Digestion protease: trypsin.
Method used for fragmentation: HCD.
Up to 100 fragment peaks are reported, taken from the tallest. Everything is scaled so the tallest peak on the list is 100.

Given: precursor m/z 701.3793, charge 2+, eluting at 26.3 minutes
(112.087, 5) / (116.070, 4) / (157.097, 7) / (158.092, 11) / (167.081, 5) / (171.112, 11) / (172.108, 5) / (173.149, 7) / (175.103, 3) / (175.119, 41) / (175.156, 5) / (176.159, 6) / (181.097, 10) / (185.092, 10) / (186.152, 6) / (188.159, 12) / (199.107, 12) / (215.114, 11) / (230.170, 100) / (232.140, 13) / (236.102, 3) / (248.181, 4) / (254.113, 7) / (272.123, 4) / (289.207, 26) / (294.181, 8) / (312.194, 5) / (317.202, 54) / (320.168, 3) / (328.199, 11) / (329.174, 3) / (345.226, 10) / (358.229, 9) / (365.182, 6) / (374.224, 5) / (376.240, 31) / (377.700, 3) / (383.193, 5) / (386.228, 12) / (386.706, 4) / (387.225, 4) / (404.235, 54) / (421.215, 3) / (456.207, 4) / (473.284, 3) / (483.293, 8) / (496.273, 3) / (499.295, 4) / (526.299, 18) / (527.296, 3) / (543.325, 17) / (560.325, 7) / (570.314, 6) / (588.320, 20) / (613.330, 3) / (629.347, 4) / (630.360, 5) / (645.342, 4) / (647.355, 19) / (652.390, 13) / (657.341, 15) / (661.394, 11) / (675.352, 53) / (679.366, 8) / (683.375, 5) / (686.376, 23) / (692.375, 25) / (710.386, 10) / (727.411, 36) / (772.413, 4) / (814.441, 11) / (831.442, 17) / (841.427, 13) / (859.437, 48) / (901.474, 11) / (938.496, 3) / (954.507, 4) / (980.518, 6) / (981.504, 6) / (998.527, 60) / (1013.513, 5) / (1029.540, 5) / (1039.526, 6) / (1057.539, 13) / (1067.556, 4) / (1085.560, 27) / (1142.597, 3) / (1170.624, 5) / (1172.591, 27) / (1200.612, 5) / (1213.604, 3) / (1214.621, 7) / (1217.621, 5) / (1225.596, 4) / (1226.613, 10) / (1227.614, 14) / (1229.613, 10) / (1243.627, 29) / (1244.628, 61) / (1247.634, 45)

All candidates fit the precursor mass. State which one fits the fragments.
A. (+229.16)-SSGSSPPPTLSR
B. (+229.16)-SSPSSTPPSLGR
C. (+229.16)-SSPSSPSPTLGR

C, i.e. (+229.16)-SSPSSPSPTLGR. Matches (b and y ions) = 5 for A, 14 for B and 17 for C.

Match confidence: very strong, 99%
Marked peaks: intact tag = 230.170, y10 = 998.527, b2 = 404.235, b1 = 317.202, b5 = 675.352, b7 = 859.437, y1 = 175.119, y7 = 727.411, a2 = 376.240, y11 = 1085.560, a1 = 289.207, precursor-H2O^2 = 692.375, b4 = 588.320, a5 = 647.355, y5-NH3 = 526.299, a7 = 831.442, y5 = 543.325, b5-H2O = 657.341, b9 = 1057.539, y2 = 232.140, b7-H2O = 841.427, b2-H2O = 386.228, int. PT = 199.107, y1-NH3 = 158.092, int. LG = 171.112, y9 = 901.474, y8 = 814.441, y2-NH3 = 215.114, y3-NH3 = 328.199, int. PT-H2O = 181.097, int. SP = 185.092, y7-NH3 = 710.386, y3 = 345.226, int. PTL-H2O = 294.181, int. SP-CO = 157.097, a4 = 560.325, int. SPS-H2O = 254.113, y10-H2O = 980.518, b4-H2O = 570.314, b9-H2O = 1039.526, y10-NH3 = 981.504, y6 = 630.360, int. PSPT = 383.193, int. SP-H2O = 167.081, b10 = 1170.624, a9 = 1029.540, imm. R-NH3 = 112.087, int. PTL = 312.194, int. SPS = 272.123, int. PSSPS = 456.207, y11-H2O = 1067.556, int. PSPTL = 496.273, y6-NH3 = 613.330